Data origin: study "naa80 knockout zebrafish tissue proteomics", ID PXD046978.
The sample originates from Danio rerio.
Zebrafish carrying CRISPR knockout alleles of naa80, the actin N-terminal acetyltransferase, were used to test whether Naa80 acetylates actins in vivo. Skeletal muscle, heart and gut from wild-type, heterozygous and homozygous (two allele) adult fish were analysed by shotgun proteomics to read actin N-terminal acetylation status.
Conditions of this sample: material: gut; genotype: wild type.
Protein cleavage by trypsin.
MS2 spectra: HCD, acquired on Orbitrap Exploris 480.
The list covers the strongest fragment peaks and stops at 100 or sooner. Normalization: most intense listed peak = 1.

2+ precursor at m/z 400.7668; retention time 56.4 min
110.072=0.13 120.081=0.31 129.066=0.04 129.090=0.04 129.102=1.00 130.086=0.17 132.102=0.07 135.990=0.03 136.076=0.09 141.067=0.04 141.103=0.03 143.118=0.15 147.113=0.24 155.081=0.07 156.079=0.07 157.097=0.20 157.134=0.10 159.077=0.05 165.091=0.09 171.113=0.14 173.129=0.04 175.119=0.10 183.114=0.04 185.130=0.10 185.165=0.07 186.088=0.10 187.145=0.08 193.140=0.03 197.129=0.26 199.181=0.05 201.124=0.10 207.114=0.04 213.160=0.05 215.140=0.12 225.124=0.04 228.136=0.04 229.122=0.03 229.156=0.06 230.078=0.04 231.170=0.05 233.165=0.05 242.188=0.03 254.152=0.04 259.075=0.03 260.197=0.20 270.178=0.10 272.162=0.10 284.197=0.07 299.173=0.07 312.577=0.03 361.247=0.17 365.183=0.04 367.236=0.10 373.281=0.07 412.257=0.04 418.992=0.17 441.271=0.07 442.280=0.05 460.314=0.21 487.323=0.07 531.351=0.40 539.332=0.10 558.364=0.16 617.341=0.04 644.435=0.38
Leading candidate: GVIAVTLK
Match probability: 99%
Modified residues: none | Molecular formula: C37H69N9O10 | Explained intensity: 62% | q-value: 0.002
Annotated peaks: 129.10 a2; 130.09 y1-NH3; 143.12 internal AV-CO; 147.11 y1; 157.10 b2; 157.13 internal IA-CO; 171.11 internal AV; 173.13 internal VT-CO; 183.11 internal VT-H2O; 185.13 internal IA; 185.17 internal VI-CO; 187.15 internal TL-CO; 197.13 internal TL-H2O; 201.12 internal VT; 213.16 internal VI; 215.14 internal TL; 242.19 a3; 254.15 internal AVT-H2O; 260.20 y2; 270.18 b3; 272.16 internal AVT; 284.20 internal VIA; 361.25 y3; 460.31 y4; 531.35 y5; 644.44 y6